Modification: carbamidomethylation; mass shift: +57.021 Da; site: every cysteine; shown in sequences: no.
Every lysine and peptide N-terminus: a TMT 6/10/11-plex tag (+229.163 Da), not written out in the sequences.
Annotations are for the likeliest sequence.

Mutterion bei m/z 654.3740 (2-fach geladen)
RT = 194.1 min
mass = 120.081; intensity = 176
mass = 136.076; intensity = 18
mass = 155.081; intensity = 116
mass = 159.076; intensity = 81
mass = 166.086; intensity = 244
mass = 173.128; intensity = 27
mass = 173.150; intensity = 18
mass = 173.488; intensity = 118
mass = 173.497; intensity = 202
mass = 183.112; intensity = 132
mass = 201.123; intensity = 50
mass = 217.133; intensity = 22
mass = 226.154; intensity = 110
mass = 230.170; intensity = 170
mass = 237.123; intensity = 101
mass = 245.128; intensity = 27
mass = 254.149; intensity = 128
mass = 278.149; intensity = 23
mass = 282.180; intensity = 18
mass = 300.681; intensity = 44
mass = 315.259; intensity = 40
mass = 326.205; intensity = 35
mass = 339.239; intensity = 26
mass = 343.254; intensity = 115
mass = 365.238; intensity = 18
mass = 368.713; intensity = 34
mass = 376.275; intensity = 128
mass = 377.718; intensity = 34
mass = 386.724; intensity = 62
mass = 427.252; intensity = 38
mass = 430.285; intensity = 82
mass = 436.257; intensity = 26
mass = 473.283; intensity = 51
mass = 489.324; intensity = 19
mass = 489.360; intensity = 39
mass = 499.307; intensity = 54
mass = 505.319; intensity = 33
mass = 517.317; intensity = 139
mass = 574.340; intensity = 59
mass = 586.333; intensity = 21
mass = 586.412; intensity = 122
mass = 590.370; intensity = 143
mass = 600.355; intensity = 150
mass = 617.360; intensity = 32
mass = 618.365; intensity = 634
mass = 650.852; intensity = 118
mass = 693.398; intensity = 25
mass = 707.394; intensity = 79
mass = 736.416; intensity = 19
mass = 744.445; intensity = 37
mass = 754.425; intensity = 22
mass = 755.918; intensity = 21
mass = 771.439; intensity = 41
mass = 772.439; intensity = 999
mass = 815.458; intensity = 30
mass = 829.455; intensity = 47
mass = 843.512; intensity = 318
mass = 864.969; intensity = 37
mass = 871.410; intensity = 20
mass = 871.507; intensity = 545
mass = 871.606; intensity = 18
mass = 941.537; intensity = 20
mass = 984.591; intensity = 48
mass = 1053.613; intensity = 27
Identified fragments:
b6 772.44
b4 618.37
b7 871.51
a7 843.51
y1 166.09
immonium F 120.08
tag ion 230.17
b4-H2O 600.36
a4 590.37
b3 517.32
IS-H2O internal 183.11
PGV internal 254.15
PG internal 155.08
b1 343.25
y2 237.12
b2 430.29
SA internal 159.08
b3-H2O 499.31
IS internal 201.12
b8 984.59
a1 315.26
a6 744.45
b9-H2O 1053.61
IS-CO internal 173.13
b6-H2O 754.43
a3 489.32
Peptide: LSSTPGVISAF
Certainty: 99%
Error: -0.1 ppm; Observed mass: 1306.733 Da; Specificity: one end was not made by the enzyme

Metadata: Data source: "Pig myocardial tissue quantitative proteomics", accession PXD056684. Organism: Sus scrofa domesticus. The study asks how low cumulative doses of doxorubicin affect the myocardium of pigs with pre-existing left ventricular pressure overload from aortic banding. Sixteen pigs were split into control, doxorubicin, banding and banding plus doxorubicin groups, and the heart tissue was analysed by TMT10plex quantitative proteomics, with groups mixed within each multiplex run. The sample: strain: Large White; material: myocardial tissue. Digested with trypsin. The mass spectrometer used was Orbitrap Fusion, with HCD as the fragmentation method.